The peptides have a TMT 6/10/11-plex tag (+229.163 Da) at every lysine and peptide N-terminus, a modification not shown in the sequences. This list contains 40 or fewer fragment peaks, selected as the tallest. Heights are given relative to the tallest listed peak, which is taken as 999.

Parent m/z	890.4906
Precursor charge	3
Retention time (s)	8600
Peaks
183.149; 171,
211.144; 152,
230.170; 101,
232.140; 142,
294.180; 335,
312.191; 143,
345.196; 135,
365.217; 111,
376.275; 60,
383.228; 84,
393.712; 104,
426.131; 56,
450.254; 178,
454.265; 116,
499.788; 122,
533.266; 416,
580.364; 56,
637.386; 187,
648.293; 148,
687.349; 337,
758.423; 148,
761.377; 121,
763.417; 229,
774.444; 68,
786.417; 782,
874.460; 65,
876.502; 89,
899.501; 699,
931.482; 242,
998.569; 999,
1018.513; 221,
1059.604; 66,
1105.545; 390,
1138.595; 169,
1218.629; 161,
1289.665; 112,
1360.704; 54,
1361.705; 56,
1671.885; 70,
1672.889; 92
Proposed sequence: DPSTGVIVPLTAAISSGLIDATEGR [0.99]
Modifications: only the fixed ones | Formula: C113[13C]4H198N29[15N]O40 | Theoretical neutral mass: 2668.4486 Da | Mass error: +0.5 ppm | Intensity explained: 81% | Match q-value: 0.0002 | Source protein: Short stop, isoform H (shot, A1Z9J3) | Protein's organism: Drosophila melanogaster | Neutral mass: 2668.450 Da
Ions assigned: int PL-CO 183.149, int PL 211.144, tag ion 230.170, y2 232.140, int PLT-H2O 294.180, int PLT 312.191, b1 345.196, int PLTA 383.228, int PLTAA 454.265, y5 533.266, y6 648.293, b5 687.349, a6 758.423, y7 761.377, b6 786.417, y8 874.460, b7 899.501, y9 931.482, b8 998.569, y10 1018.513, y11 1105.545, y12 1218.629, y13 1289.665, y14 1360.704, y14 13C 1361.705, y17 1671.885, y17 13C 1672.889

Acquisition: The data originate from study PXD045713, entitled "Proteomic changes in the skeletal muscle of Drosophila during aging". The sample originates from Drosophila melanogaster. For digestion, trypsin was used. MS2 spectra: HCD, acquired on Orbitrap Fusion.